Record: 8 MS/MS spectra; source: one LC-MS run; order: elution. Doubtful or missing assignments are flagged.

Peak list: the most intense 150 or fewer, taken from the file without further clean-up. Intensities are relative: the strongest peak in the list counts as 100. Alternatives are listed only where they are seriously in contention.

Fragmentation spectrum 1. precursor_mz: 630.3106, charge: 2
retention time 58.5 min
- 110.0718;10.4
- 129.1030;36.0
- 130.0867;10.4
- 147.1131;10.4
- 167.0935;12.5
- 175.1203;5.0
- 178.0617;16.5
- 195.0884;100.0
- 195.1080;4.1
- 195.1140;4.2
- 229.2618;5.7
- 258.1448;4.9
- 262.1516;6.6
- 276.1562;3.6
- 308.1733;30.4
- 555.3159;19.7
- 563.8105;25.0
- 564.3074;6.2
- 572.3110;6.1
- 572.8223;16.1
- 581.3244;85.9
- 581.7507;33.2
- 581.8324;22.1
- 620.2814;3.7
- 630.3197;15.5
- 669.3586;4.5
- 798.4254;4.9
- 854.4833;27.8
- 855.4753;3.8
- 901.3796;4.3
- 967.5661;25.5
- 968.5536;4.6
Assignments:
mz,ion
147.1131,y1
276.1562,y2
195.0884,b2
308.1733,b3
129.1030,y1-H2O
130.0867,y1-NH3
258.1448,y2-H2O
555.3159,y5-H3PO4
669.3586,y6-H3PO4
854.4833,y8-H3PO4
967.5661,y9-H3PO4
167.0935,a2
581.3244,precursor-H3PO4^2+
110.0718,Imm-H
Sequence: GHLGKNPS[Phospho]LEK [99%]

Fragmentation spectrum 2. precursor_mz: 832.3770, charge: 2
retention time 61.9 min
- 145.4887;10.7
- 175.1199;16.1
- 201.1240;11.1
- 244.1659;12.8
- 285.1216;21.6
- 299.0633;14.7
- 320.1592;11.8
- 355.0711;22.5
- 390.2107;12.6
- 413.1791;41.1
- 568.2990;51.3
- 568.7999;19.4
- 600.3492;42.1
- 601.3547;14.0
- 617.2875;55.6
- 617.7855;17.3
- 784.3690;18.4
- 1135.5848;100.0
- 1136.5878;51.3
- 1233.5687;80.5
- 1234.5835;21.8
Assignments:
mz,ion
175.1199,y1
390.2107,y3
600.3492,y5
1233.5687,y11
617.2875,y11^2+
1135.5848,y11-H3PO4
568.2990,y11-H3PO4^2+
285.1216,b4-H2O
413.1791,b5-H2O
201.1240,int(IS)
568.7999,y11-H3PO4^2+ isotope
601.3547,y5 isotope
617.7855,y11^2+ isotope
1136.5878,y11-H3PO4 isotope
Sequence: GSGTQPGPSQS[Phospho]PISQR [75%] / GSGTQPGPS[Phospho]QSPISQR [15%]

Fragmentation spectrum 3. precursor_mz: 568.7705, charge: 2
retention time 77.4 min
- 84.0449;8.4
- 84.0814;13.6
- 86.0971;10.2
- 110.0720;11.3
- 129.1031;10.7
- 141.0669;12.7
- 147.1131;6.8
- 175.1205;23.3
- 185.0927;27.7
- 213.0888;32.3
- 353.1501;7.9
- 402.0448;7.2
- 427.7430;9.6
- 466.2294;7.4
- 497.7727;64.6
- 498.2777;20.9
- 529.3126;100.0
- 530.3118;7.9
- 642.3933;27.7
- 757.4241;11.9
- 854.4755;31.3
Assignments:
mz,ion
175.1205,y1
529.3126,y5
642.3933,y6
757.4241,y7
854.4755,y8
427.7430,y8^2+
185.0927,b2-H3PO4
213.0888,int(PD)
86.0971,Imm-L/I
530.3118,y5 isotope
Sequence: TT[Phospho]PDIPASVR [75%] / T[Phospho]TPDIPASVR [25%]

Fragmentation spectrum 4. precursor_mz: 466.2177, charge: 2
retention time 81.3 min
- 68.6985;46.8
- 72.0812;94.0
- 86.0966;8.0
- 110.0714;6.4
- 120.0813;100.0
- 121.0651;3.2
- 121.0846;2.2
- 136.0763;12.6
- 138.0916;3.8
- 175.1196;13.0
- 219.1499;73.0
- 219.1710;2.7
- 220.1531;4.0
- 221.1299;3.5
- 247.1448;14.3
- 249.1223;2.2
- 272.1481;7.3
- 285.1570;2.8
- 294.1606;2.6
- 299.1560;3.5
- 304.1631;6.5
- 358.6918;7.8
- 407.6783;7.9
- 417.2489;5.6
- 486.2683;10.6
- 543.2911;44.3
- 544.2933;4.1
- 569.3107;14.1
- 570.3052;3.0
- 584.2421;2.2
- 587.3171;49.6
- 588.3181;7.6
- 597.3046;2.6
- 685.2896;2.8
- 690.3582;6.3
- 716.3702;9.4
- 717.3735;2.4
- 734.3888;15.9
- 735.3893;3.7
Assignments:
mz,ion
175.1196,y1
304.1631,y2
417.2489,y3
584.2421,y4
685.2896,y5
247.1448,b2
486.2683,y4-H3PO4
587.3171,y5-H3PO4
294.1606,y5-H3PO4^2+
734.3888,y6-H3PO4
407.6783,y6-H2O^2+
219.1499,a2
221.1299,int(FT-CO)
249.1223,int(FT)
72.0812,Imm-V
86.0966,Imm-L/I
120.0813,Imm-F
121.0846,Imm-F isotope
220.1531,a2 isotope
588.3181,y5-H3PO4 isotope
735.3893,y6-H3PO4 isotope
Sequence: VFTS[Phospho]LER [98%]

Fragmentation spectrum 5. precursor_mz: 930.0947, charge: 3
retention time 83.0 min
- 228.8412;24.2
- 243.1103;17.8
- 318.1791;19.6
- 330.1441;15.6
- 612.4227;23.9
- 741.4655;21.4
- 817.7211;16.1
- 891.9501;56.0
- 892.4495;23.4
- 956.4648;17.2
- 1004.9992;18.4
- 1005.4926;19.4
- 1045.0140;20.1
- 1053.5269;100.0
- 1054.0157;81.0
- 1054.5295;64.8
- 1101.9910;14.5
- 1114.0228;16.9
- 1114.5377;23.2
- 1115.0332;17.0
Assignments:
mz,ion
612.4227,y5
741.4655,y6
891.9501,y16^2+
956.4648,y17^2+
1004.9992,y18^2+
1053.5269,y19^2+
1045.0140,y19-NH3^2+
243.1103,int(NQ)
330.1441,int(SNQ)
892.4495,y16^2+ isotope
1005.4926,y18^2+ isotope
Sequence: VSNQSS[Phospho]PPEPAVNESEEADEPVLKR [55%] / VS[Phospho]NQSSPPEPAVNESEEADEPVLKR [20%] / VSNQS[Phospho]SPPEPAVNESEEADEPVLKR [15%]

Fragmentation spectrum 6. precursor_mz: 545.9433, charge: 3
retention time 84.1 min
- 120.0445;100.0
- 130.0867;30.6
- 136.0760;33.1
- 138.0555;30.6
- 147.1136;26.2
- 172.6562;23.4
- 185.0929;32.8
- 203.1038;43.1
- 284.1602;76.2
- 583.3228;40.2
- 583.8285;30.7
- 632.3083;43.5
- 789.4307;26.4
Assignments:
mz,ion
147.1136,y1
789.4307,y6
632.3083,y10^2+
203.1038,b2
130.0867,y1-NH3
583.3228,y10-H3PO4^2+
185.0929,b2-H2O
284.1602,b3-H2O
136.0760,Imm-Y
583.8285,y10-H3PO4^2+ isotope
Sequence: TTVAPPLS[Phospho]PPRYEK [90%]

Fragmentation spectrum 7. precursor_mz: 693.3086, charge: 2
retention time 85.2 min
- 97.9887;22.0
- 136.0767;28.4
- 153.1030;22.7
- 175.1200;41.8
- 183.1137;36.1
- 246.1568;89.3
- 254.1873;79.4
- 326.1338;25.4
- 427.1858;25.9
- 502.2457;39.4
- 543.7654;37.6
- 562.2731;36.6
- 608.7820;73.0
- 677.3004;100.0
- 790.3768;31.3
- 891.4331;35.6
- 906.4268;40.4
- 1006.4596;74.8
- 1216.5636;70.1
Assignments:
mz,ion
175.1200,y1
562.2731,y4
677.3004,y5
790.3768,y6
891.4331,y7
1006.4596,y8
136.0767,Imm-Y
Sequence: VS[Phospho]IDTIDSYHR [99%]

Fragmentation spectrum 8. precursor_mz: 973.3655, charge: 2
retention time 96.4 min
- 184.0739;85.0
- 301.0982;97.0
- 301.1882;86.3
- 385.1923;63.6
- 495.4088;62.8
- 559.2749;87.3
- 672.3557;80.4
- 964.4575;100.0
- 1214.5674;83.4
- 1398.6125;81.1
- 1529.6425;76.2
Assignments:
mz,ion
301.1882,y3
559.2749,y5
672.3557,y6
964.4575,y8
1214.5674,y10
1398.6125,y12-H3PO4
1529.6425,y13-H3PO4
301.0982,b3-H2O
Sequence: ASC[Carbamidomethyl]MS[Phospho]DSYYEIEEGPK [80%] / ASC[Carbamidomethyl]MSDS[Phospho]YYEIEEGPK [10%]

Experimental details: The sample is from Caenorhabditis elegans. Conditions of this sample: material: whole animals, neuronal proteins labelled by TurboID; genotype: pan-neuronal pkc-1(A160E) gain of function; pan-neuronal TurboID; time: young adult; extract: streptavidin-enriched proteins, phosphopeptides. Digest: trypsin. Mass spectrometer: Q Exactive HF. Fragmentation method: HCD.